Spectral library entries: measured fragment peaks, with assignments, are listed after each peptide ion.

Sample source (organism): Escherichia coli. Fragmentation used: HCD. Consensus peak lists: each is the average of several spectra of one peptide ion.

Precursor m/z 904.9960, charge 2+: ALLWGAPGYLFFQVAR
129.102=81
136.076=156 <imm(Y)>
157.134=120 <a_2>
159.092=281 <imm(W)>
175.119=184 <y_1>
185.128=307 <b_2>
228.134=74
229.093=220
242.150=86
244.109=81
298.213=155 <b_3>
300.169=71
313.187=125
315.144=97 <int WGA>
357.191=85 <int LWG>
426.271=90
428.228=69 <int LWGA>
454.244=94
489.279=155
499.266=104
539.245=123
556.272=192
599.326=109 <y_10²⁺>
612.352=83 <b_6>
645.369=232
732.401=352
767.420=95 <y_6>
786.392=72
845.485=293
880.502=90 <y_7>
916.524=401
1044.577=580
1100.581=69 <y_9>
1143.651=589
1197.642=999 <y_10>
1256.733=558
1268.674=107 <y_11>
1325.699=397 <y_12>
1470.824=246
1511.779=110 <y_13>
Reliability: secure